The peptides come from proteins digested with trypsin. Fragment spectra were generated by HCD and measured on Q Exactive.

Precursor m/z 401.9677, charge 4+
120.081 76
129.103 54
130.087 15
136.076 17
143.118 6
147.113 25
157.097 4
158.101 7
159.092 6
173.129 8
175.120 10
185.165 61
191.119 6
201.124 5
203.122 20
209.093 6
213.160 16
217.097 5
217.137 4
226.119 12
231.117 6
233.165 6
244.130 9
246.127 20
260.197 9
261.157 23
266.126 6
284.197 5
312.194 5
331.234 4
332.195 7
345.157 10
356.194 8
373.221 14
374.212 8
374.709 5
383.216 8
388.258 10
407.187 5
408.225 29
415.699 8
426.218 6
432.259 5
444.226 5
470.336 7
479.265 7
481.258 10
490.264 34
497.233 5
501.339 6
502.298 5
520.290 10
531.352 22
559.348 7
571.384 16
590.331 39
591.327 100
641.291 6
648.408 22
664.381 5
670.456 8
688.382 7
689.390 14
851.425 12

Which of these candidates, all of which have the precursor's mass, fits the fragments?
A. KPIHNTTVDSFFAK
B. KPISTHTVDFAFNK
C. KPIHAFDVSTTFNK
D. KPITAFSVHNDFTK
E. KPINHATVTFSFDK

Select B (KPISTHTVDFAFNK).

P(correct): 99%
Annotation: imm. F (120.081); y1-H2O+ (129.103); y1-NH3+ (130.087); y1+ (147.113); y2-NH3+ (244.130); y2+ (261.157); b7-H2O++ (374.212); b7-NH3++ (374.709); b7++ (383.216); y3+ (408.225); y4+ (479.265); b9-H2O++ (481.258); b9++ (490.264); b6+ (664.381)